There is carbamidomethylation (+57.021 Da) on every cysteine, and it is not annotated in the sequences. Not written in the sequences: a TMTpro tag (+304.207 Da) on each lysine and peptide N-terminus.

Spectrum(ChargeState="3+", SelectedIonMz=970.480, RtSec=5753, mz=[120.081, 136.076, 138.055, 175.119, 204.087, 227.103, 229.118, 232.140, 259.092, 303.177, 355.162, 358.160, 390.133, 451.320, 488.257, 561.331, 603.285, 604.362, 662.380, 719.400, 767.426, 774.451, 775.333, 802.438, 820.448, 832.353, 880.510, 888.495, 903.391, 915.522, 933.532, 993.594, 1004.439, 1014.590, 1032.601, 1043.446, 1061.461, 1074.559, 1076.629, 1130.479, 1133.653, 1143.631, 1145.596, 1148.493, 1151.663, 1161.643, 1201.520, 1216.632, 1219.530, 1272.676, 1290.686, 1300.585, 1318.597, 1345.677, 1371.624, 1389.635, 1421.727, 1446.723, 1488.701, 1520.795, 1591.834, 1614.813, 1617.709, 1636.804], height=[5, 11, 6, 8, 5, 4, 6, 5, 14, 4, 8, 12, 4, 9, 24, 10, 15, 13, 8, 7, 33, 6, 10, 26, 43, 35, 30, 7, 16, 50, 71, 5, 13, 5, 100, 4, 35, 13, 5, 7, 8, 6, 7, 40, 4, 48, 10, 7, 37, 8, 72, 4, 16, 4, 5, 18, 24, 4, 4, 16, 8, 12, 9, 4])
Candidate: GAQTGTLVEEMVAVASGTAGGDDGGAAGR
Match confidence: confident, 99%
PTMs: only the fixed ones; Chemical formula: C112[13C]7H198N34[15N]2O46S; Monoisotopic mass: 2908.4157 Da; Explained intensity: 80%; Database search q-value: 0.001; Measured neutral mass: 2908.418 Da; Residues the ladder does not order: G1-Q3, G21-D22, G24-A26
Annotated peaks: 175.12 y1+, 232.14 y2+, 303.18 y3+, 488.26 y6+, 603.29 y7+, 775.33 y9+, 832.35 y10+, 903.39 y11+, 1004.44 y12+, 1061.46 y13+, 1148.49 y14+, 1219.53 y15+, 1318.60 y16+, 1389.64 y17+, 1488.70 y18+, 561.33 b3+, 662.38 b4+, 719.40 b5+, 820.45 b6+, 933.53 b7+, 1032.60 b8+, 1161.64 b9+, 1290.69 b10+, 1421.73 b11+, 1520.80 b12+, 1591.83 b13+, 1043.45 y13-H2O+, 1130.48 y14-H2O+, 1201.52 y15-H2O+, 1300.59 y16-H2O+, 1371.62 y17-H2O+, 802.44 b6-H2O+, 915.52 b7-H2O+, 1014.59 b8-H2O+, 1143.63 b9-H2O+, 1272.68 b10-H2O+, 1133.65 a9+, 229.12 internal VE, 259.09 internal EE, 358.16 internal VEE, 390.13 internal EEM

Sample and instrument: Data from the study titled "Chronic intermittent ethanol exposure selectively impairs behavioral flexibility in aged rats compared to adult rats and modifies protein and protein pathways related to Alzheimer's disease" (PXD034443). Source organism: Rattus norvegicus. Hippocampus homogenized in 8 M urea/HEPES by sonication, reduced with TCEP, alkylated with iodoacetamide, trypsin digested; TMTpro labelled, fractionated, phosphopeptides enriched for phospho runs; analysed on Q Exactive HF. Experimental condition: material: hippocampus; time: young adult (8 weeks old at start); tmt mix: ethanol gavage and water gavage rats; fraction: 22. Digest: trypsin. The instrument was Q Exactive HF.